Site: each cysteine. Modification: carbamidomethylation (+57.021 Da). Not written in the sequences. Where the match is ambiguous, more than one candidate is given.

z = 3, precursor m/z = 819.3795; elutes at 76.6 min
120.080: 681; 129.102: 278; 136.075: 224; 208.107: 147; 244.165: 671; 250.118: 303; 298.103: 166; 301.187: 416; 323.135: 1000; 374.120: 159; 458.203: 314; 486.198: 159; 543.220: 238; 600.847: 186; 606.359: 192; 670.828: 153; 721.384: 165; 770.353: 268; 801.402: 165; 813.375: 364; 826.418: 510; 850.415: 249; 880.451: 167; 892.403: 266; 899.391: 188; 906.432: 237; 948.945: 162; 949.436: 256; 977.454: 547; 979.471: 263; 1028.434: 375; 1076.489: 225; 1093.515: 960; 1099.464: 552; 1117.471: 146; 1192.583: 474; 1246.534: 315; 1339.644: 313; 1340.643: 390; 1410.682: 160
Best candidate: QPNYGLDEEAFVNEEDKSFPK [0.99]
Modified residues: none; Calculated monoisotopic mass: 2455.1179 Da; Bonds covered: 11 of 20; Source protein: Tubulin alpha-6 chain (KIW84_065747, A0A9D4WHQ0); Species: Pisum sativum; Precursor neutral mass: 2455.117 Da; Stretches of unproven order: Q1-Y4, D7-E9, K17-F19, P20-K21
Ions assigned: b3-NH3 323.135, y9 1093.515, immonium F 120.080, y2 244.165, b10-H2O 1099.464, y17++ 977.454, y10 1192.583, y11 isotope 1340.643, b9-H2O 1028.434, p-H2O+++ 813.375, b11-H2O 1246.534, y11 1339.644, y1-H2O 129.102, y15++ 892.403, y8 979.471, b5-NH3 543.220, y9-NH3 1076.489, immonium Y 136.075, y5 606.359, b8-H2O 899.391, y6 721.384, y16++ 948.945, y12 1410.682, int. DEE 374.120, b4-NH3 486.198, b2-H2O 208.107, b10 1117.471

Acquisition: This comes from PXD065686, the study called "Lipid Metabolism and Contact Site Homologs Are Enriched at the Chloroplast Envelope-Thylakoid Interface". Sample source (organism): Lathyrus oleraceus. Experimental condition: material: chloroplast membrane fraction; extract: sucrose gradient membrane fraction, in-gel tryptic digest. Proteolysis: trypsin. Note that the instrument was Orbitrap Eclipse.